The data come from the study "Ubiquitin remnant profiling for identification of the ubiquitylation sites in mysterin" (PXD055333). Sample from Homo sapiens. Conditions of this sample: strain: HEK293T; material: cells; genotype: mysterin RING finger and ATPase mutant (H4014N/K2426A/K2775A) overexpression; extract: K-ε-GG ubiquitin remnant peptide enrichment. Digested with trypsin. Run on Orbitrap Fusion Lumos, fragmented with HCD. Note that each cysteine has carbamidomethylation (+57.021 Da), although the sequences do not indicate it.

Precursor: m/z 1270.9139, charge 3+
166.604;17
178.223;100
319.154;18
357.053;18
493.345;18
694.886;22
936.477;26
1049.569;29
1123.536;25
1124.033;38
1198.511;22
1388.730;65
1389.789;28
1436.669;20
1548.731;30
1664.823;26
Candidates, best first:
1) WK[GG]GFTDADNTWEPEENLDCPELIEAFLNSQK - about even
Measured neutral mass: 3809.720 Da
What each peak is:
y8: 936.477
y9: 1049.569
y12: 1388.730
y12^2+: 694.886
y19^2+: 1123.536
y19^2+ 13C: 1124.033